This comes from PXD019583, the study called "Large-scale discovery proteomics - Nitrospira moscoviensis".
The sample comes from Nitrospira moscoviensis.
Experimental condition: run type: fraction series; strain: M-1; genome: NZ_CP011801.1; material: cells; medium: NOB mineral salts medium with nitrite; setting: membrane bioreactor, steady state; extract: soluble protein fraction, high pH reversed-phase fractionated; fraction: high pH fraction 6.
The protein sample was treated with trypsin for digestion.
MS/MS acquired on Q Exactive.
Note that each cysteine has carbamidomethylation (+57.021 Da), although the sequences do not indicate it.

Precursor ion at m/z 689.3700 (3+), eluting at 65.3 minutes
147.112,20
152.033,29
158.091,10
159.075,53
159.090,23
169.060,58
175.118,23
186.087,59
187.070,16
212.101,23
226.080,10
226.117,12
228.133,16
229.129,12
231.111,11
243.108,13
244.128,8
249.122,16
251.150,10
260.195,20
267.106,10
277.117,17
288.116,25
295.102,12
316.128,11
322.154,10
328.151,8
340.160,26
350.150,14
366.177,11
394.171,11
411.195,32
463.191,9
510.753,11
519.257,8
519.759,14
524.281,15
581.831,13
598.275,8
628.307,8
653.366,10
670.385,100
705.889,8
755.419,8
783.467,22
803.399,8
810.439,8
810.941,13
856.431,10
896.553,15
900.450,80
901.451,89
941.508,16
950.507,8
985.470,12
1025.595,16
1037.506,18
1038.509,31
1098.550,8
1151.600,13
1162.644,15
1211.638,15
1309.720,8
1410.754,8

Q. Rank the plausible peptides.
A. GQGSVQVTFHEIIPNQALK (confidence 99%)

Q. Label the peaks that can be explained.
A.
m/z 147.112: y1
m/z 260.195: y2
m/z 670.385: y6
m/z 783.467: y7
m/z 896.553: y8
m/z 1025.595: y9
m/z 1162.644: y10
m/z 581.831: y10 2+
m/z 1309.720: y11
m/z 1410.754: y12
m/z 705.889: y12 2+
m/z 755.419: y13 2+
m/z 186.087: b2
m/z 243.108: b3
m/z 653.366: y6-NH3
m/z 810.439: y14-H2O 2+
m/z 810.941: y14-NH3 2+
m/z 169.060: b2-NH3
m/z 226.080: b3-NH3
m/z 411.195: b5-H2O
m/z 158.091: a2
m/z 226.117: int GSV-H2O
m/z 244.128: int GSV
m/z 340.160: int PNQ
m/z 524.281: int PNQAL
Likely co-fragmented peptide: TGEFEWYIHPNTQEGVR, 3+, precursor 688.32. Ions: b2 159.075, y1 175.118, b3 288.116, y7 803.399, y8 900.450, y9 1037.506